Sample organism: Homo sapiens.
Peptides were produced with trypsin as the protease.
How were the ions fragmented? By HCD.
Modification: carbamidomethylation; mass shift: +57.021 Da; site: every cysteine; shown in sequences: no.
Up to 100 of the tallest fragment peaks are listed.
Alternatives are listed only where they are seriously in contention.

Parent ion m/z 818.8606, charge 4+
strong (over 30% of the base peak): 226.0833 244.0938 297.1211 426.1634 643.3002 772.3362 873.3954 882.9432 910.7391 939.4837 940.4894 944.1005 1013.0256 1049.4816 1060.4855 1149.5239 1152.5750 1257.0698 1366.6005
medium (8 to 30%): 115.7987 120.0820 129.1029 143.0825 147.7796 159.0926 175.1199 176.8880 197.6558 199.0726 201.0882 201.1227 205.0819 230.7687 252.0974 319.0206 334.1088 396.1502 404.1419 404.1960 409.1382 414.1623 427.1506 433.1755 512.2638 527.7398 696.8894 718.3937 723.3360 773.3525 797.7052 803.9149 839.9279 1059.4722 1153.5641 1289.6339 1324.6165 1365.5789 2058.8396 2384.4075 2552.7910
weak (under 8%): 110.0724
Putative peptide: ENAEVSMDVSLAYRDDAFAEWTEMAHER - 0.90
Chemical formula: C139H206N38O50S2 | Matched intensity: 34% | Organism: Homo sapiens | Precursor neutral mass: 3271.413 Da
Annotation:
110.0724  imm H
120.0820  imm F
159.0926  imm W
175.1199  y1
226.0833  b2-H2O
244.0938  b2
297.1211  b3-H2O
334.1088  int(SMD)
426.1634  b4-H2O
427.1506  b4-NH3
433.1755  int(VSMD)
512.2638  y4
643.3002  y5
772.3362  y6
873.3954  y7
910.7391  y23 3+
1059.4722  y8
1149.5239  y19 2+